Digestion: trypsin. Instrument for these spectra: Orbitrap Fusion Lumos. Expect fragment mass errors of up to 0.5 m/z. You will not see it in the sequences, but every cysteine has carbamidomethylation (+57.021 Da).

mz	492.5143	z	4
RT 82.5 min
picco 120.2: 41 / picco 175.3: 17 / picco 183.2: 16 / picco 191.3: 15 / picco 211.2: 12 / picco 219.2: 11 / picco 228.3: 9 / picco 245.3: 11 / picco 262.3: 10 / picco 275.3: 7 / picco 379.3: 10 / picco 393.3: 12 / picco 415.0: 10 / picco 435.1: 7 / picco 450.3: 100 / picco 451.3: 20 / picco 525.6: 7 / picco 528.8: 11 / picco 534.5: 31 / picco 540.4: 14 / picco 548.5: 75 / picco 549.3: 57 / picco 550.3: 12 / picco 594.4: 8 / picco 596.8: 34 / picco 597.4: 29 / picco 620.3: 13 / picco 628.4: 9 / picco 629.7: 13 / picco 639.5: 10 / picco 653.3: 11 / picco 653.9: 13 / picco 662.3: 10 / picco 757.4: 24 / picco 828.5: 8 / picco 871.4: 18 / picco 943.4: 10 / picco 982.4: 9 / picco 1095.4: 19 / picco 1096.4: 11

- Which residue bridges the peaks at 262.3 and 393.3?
  Observed difference: 131.0. Matching residue: methionine (M). Residue mass: 131.0.

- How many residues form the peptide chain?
  The peptide has 17 residues.

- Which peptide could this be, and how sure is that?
  LGEFHHFNLPLLVGMSR
ID confidence: 99%

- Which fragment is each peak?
  450.3: y4
548.5: b9^2
549.3: y5
120.2: immonium F
596.8: b10^2
757.4: y7-H2O
451.3: y4 13C
175.3: y1
393.3: y3
550.3: y5 13C
245.3: y2-NH3
653.3: b11^2
662.3: y6
262.3: y2
982.4: b8
275.3: y5^2
435.1: b7^2

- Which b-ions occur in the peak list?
  b7, b8, b9, b10 and b11.

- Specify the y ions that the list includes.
  y1, y2, y3, y4, y5 and y6.

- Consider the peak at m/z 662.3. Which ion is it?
  The peak at m/z 662.3 belongs to y6, i.e. the last 6 residues (LVGMSR), charge 1+.